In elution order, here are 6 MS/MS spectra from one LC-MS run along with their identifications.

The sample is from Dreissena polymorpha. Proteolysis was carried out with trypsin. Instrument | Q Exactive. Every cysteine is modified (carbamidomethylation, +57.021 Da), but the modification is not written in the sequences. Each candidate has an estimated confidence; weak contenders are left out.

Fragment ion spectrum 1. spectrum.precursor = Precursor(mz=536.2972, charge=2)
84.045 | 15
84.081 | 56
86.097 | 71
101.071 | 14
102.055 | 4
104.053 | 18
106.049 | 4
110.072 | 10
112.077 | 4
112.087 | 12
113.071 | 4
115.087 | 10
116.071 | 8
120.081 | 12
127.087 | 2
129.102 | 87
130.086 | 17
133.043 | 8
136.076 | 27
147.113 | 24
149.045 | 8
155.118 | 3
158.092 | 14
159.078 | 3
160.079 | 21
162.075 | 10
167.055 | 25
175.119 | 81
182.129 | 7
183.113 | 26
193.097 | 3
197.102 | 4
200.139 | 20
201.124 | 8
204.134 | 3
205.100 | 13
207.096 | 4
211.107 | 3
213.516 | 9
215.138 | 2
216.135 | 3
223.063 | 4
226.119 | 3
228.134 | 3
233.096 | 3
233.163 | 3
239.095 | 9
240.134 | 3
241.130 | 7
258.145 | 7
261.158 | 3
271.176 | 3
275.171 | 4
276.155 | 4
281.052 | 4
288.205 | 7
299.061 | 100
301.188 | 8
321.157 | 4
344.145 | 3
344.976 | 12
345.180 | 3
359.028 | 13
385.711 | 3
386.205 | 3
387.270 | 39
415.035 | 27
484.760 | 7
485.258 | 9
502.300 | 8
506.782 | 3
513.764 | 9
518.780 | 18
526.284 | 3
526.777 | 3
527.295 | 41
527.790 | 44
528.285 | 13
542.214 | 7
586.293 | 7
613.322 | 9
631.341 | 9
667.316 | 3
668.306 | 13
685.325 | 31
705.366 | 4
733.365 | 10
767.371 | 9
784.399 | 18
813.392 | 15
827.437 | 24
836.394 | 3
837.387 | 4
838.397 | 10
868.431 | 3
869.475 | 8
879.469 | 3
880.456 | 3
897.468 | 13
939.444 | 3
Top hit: QVGREDVIR
Confidence: 0.99
Other possibilities: none close
Modified residues: none
Mass error: -3.2 ppm
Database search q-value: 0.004
Matched peaks:
| m/z | ion |
|---|---|
| 84.045 | E-H2O immonium |
| 86.097 | L/I immonium |
| 101.071 | a1 |
| 102.055 | E immonium |
| 112.087 | R-NH3 immonium |
| 158.092 | y1-NH3 |
| 175.119 | y1 |
| 200.139 | a2 |
| 211.107 | b2-NH3 |
| 228.134 | b2 |
| 271.176 | y2-NH3 |
| 288.205 | y2 |
| 344.145 | int. EDV |
| 385.711 | y6-NH3++ |
| 387.270 | y3 |
| 502.300 | y4 |
| 527.295 | parent-H2O++ |
| 527.790 | parent-NH3++ |
| 613.322 | y5-H2O |
| 631.341 | y5 |
| 667.316 | b6-H2O |
| 668.306 | b6-NH3 |
| 685.325 | b6 |
| 767.371 | b7-NH3 |
| 784.399 | b7 |
| 827.437 | y7-NH3 |
| 879.469 | b8-H2O |
| 880.456 | b8-NH3 |
| 897.468 | b8 |

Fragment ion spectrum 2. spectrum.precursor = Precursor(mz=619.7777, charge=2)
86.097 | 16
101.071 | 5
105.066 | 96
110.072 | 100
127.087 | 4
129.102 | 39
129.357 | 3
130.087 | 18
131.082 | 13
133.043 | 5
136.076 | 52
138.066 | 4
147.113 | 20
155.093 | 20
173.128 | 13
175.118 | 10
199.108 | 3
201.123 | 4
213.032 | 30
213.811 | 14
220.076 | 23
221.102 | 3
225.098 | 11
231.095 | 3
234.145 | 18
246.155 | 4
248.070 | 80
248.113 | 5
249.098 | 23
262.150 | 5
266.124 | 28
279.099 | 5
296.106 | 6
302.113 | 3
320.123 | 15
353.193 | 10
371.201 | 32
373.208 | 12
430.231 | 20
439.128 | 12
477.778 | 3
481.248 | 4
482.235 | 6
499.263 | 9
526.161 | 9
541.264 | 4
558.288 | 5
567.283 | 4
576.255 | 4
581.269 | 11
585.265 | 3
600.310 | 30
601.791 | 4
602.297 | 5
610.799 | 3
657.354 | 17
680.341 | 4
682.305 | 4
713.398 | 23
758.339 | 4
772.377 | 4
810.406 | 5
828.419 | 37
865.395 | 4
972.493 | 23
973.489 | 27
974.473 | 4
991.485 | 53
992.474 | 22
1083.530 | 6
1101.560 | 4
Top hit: SCYDLTQHSK
Confidence: 0.99
Other possibilities: none close
Modified residues: only the fixed ones
Mass error: +0.9 ppm
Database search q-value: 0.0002
Matched peaks:
| m/z | ion |
|---|---|
| 86.097 | L/I immonium |
| 101.071 | Q immonium |
| 110.072 | H immonium |
| 129.102 | y1-H2O |
| 130.087 | y1-NH3 |
| 133.043 | C(cam) immonium |
| 136.076 | Y immonium |
| 147.113 | y1 |
| 220.076 | a2 |
| 225.098 | int. HS |
| 234.145 | y2 |
| 248.070 | b2 |
| 266.124 | int. QH |
| 279.099 | int. YD |
| 353.193 | y3-H2O |
| 371.201 | y3 |
| 439.128 | int. CYD |
| 481.248 | y4-H2O |
| 482.235 | y4-NH3 |
| 499.263 | y4 |
| 526.161 | b4 |
| 600.310 | y5 |
| 713.398 | y6 |
| 810.406 | y7-H2O |
| 828.419 | y7 |
| 991.485 | y8 |

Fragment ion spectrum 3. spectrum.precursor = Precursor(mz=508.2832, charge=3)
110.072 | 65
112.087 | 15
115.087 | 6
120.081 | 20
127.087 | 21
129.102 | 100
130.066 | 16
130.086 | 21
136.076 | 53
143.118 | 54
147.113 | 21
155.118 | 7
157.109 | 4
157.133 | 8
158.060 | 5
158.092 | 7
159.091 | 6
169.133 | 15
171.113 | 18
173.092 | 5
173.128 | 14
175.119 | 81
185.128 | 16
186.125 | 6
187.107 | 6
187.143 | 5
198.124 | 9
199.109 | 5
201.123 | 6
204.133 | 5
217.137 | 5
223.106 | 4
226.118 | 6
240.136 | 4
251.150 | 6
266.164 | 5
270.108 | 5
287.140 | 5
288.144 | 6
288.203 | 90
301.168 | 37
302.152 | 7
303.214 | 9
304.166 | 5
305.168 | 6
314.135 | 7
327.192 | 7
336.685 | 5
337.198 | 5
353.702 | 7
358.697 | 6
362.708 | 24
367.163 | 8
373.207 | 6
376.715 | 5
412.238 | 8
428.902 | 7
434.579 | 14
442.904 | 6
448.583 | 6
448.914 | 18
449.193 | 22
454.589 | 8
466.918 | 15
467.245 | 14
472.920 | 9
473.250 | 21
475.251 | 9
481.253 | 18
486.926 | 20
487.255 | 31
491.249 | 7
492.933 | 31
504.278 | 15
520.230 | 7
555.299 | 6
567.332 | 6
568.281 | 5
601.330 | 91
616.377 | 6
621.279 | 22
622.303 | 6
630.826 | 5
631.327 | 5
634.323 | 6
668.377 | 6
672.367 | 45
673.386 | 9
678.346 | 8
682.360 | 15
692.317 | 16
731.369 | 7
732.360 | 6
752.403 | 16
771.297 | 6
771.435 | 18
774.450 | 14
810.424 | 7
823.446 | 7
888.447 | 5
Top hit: HKQSSLAVAPTDLR
Confidence: 0.98
Other possibilities: none close
Modified residues: none
Mass error: +0.9 ppm
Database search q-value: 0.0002
Matched peaks:
| m/z | ion |
|---|---|
| 110.072 | H immonium |
| 112.087 | R-NH3 immonium |
| 157.109 | y1-H2O |
| 158.092 | y1-NH3 |
| 175.119 | y1 |
| 266.164 | b2 |
| 288.203 | y2 |
| 301.168 | y5++ |
| 314.135 | int. PTD |
| 336.685 | y6++ |
| 481.253 | b4 |
| 487.255 | y4-NH3 |
| 504.278 | y4 |
| 568.281 | b5 |
| 601.330 | y5 |
| 672.367 | y6 |
| 752.403 | b7 |
| 771.435 | y7 |

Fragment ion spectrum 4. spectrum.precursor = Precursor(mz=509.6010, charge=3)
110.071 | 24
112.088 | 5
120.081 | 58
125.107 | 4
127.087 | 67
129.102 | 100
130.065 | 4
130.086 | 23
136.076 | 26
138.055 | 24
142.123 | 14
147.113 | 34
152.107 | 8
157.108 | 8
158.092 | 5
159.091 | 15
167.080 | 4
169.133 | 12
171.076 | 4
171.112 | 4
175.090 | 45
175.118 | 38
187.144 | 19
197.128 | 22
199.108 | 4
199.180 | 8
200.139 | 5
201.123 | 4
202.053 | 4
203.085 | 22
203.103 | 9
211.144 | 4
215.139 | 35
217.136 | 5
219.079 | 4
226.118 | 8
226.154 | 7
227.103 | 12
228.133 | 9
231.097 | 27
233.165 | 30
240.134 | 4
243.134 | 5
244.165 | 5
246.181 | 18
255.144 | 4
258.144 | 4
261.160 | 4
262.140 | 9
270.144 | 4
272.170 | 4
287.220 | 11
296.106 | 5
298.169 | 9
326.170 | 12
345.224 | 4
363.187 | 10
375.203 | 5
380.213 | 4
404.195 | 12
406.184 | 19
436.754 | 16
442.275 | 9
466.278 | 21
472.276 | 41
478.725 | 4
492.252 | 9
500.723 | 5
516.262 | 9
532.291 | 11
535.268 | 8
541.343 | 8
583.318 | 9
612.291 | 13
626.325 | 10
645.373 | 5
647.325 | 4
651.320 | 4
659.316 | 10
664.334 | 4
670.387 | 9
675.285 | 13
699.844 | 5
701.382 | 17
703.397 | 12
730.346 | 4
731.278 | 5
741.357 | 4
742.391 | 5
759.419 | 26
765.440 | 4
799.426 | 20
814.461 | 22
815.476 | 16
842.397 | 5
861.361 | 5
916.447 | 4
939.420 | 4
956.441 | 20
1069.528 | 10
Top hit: LTEIINTDHENVK selected as M+1
Confidence: 0.90
Other possibilities: none close
Modified residues: none
Matched peaks:
| m/z | ion |
|---|---|
| 110.071 | H immonium |
| 129.102 | y1-H2O |
| 130.086 | y1-NH3 |
| 147.113 | y1 |
| 187.144 | a2 |
| 197.128 | b2-H2O |
| 215.139 | b2 |
| 246.181 | y2 |
| 326.170 | b3-H2O |
| 478.725 | y8++ |
| 535.268 | y9++ |
| 626.325 | y5 |
| 647.325 | y11-H2O++ |
| 741.357 | y6 |
| 842.397 | y7 |
| 939.420 | y8-NH3 |
| 956.441 | y8 |
| 1069.528 | y9 |
Apparently also in the isolation window: AM(+15.99)EEVGLPR, charge 2, m/z 509.26; its peaks: y1 175.118, b2 219.079, y2 272.170, y4 442.275, y5 541.343, y6 670.387, y7 799.426

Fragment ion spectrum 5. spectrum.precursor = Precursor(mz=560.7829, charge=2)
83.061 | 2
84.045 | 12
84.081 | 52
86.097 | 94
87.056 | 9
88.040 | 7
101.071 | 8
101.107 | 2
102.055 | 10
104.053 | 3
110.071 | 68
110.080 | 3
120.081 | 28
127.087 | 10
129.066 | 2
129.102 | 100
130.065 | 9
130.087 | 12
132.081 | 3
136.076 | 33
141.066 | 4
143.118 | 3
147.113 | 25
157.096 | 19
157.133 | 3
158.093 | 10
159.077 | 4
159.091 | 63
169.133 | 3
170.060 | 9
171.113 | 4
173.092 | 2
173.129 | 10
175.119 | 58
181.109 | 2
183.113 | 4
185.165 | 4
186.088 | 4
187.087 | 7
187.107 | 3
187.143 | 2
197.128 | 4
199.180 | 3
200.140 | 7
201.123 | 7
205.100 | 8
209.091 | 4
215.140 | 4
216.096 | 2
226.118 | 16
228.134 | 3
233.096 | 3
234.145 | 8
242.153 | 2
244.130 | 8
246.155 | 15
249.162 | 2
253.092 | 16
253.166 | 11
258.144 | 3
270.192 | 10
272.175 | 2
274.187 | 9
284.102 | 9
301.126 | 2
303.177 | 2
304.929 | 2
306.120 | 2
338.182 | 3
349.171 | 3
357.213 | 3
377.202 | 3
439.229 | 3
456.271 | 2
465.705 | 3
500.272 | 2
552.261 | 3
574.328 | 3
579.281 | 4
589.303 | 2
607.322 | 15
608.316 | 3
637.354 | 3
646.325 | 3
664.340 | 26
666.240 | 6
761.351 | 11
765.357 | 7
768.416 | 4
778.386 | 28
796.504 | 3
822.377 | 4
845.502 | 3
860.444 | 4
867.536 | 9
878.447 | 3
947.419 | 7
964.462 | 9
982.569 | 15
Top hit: GVWNGPATYR
Confidence: 0.99
Other possibilities: none close
Modified residues: none
Mass error: +4.6 ppm
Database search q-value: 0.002
Matched peaks:
| m/z | ion |
|---|---|
| 87.056 | N immonium |
| 129.102 | a2 |
| 136.076 | Y immonium |
| 157.096 | b2 |
| 158.093 | y1-NH3 |
| 159.091 | W immonium |
| 175.119 | y1 |
| 226.118 | int. GPA |
| 338.182 | y2 |
| 439.229 | y3 |
| 552.261 | parent-NH3++ |
| 589.303 | y5-H2O |
| 607.322 | y5 |
| 646.325 | y6-H2O |
| 664.340 | y6 |
| 761.351 | y7-NH3 |
| 778.386 | y7 |
| 964.462 | y8 |
Apparently also in the isolation window: DKIWMVDSK, charge 2, m/z 561.29; its peaks: y1 147.113, y2 234.145, b2 244.130, y3 349.171, b3 357.213, y5 579.281, y6 765.357, y7 878.447

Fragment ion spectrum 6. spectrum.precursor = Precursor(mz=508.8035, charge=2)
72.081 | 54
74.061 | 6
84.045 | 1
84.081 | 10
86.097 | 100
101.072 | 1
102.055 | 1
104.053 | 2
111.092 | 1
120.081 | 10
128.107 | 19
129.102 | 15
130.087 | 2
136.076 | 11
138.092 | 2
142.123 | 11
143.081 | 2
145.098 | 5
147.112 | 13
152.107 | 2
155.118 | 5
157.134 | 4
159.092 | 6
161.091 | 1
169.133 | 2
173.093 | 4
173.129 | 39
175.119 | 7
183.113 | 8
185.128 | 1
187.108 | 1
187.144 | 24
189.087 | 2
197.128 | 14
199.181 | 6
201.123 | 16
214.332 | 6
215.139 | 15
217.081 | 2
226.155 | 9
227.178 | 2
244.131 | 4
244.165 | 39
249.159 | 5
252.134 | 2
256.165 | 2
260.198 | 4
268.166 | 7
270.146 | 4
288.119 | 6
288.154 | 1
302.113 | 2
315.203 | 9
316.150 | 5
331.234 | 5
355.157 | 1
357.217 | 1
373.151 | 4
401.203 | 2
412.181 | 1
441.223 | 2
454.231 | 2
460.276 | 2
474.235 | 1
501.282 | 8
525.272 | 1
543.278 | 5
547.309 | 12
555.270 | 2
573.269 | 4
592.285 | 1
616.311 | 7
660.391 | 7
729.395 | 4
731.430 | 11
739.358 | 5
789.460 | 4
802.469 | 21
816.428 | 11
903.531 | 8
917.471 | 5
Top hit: ITAALSEALK
Confidence: 0.99
Other possibilities: none close
Modified residues: none
Mass error: +1.1 ppm
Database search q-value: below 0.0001
Matched peaks:
| m/z | ion |
|---|---|
| 74.061 | T immonium |
| 84.045 | E-H2O immonium |
| 84.081 | K-NH3 immonium |
| 86.097 | L/I immonium |
| 102.055 | E immonium |
| 129.102 | y1-H2O |
| 130.087 | y1-NH3 |
| 147.112 | y1 |
| 187.144 | a2 |
| 197.128 | b2-H2O |
| 215.139 | b2 |
| 244.131 | int. TAA |
| 256.165 | int. AAL |
| 260.198 | y2 |
| 268.166 | b3-H2O |
| 288.119 | int. SEA |
| 331.234 | y3 |
| 357.217 | b4 |
| 401.203 | int. ALSE |
| 460.276 | y4 |
| 547.309 | y5 |
| 660.391 | y6 |
| 731.430 | y7 |
| 802.469 | y8 |
Apparently also in the isolation window: VTSIDWAPK, charge 2, m/z 508.77; its peaks: b2 201.123, y2 244.165, b3 288.154, y3 315.203, y4 501.282, y5 616.311, y6 729.395, y7 816.428, y8 917.471